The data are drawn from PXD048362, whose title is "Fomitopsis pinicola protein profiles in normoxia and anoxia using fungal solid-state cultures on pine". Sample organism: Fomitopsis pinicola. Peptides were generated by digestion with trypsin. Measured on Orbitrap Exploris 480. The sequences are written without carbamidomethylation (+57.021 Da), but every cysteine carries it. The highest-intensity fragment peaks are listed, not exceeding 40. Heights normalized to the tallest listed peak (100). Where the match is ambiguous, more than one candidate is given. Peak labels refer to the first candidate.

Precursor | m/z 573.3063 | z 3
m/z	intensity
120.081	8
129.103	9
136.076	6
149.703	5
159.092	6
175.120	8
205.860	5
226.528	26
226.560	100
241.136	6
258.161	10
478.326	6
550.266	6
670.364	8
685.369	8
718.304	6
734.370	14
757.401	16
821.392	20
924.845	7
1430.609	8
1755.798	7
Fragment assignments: 821.392 y7; 757.401 y14-H2O²⁺; 734.370 y6; 258.161 a2; 670.364 y6-CH4SO; 175.120 y1; 685.369 b6; 159.092 imm W
Candidates:
1. WVLQSAVLSGQNM[+15.9949]LR, fairly high, 90%
PTMs: oxidation on M13
Molecular formula: C75H124N22O22S
Theoretical neutral mass: 1716.8981 Da
Backbone bonds with an ion: 4 of 14
Order not fixed by the main ion series: W1-A6, V7-L8, G10-L14